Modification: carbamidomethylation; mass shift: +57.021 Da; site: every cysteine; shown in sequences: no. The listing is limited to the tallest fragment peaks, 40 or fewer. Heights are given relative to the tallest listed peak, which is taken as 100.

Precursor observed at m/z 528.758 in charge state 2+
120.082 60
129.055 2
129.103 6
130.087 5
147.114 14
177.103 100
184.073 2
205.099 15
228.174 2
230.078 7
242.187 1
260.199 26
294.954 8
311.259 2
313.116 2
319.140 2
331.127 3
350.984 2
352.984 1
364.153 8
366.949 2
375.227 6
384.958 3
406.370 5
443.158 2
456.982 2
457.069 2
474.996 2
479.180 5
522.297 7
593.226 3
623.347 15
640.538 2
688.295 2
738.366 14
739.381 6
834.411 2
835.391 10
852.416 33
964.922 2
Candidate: GFNDTFDLK
Chance of being right: 99%
Modifications: none
Explained intensity: 87%
Observed mass: 1055.501 Da
Residues the ladder does not order: G1-F2
Fragment annotation:
120.082,imm F
129.103,y1-H2O
130.087,y1-NH3
147.114,y1
177.103,a2
205.099,b2
230.078,int(ND)
242.187,y2-H2O
260.199,y2
313.116,int(NDT-H2O)
319.140,b3
331.127,int(NDT)
364.153,int(DTF)
375.227,y3
479.180,int(DTFD)
522.297,y4
623.347,y5
738.366,y6
834.411,y7-H2O
835.391,y7-NH3
852.416,y7

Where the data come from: Material from Homo sapiens was analysed. Digest: trypsin. For these spectra the fragmentation method was HCD.